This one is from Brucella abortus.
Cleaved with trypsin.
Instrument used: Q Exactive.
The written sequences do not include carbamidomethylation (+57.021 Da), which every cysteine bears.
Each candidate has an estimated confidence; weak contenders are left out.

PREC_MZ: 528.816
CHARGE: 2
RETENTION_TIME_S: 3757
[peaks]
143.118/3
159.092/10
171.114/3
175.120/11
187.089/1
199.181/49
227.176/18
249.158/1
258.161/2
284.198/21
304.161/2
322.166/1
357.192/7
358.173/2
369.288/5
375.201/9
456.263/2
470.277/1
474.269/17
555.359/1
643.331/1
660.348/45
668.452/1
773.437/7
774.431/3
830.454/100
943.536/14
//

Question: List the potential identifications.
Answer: LLGLWVAER 99%

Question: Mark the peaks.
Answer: 143.118 is LG-CO internal, 159.092 is immonium W, 171.114 is LG internal, 175.120 is y1, 199.181 is a2, 227.176 is b2, 284.198 is b3, 304.161 is y2, 322.166 is y5-NH3^2+, 357.192 is y3-H2O, 358.173 is y3-NH3, 375.201 is y3, 456.263 is y4-H2O, 470.277 is LGLW internal, 474.269 is y4, 660.348 is y5, 773.437 is y6, 830.454 is y7, 943.536 is y8

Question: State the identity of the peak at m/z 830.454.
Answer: The peak at m/z 830.454 is assigned to y7, which represents the last 7 residues (GLWVAER), charge 1+.

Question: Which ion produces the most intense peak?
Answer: m/z 830.454 corresponds to y7, i.e. the last 7 residues (GLWVAER), charge 1+.

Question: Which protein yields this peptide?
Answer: DUF1476 domain-containing protein (BruAb1_0856, Q57DR2), residues 33 to 41.

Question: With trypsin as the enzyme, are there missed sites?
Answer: No.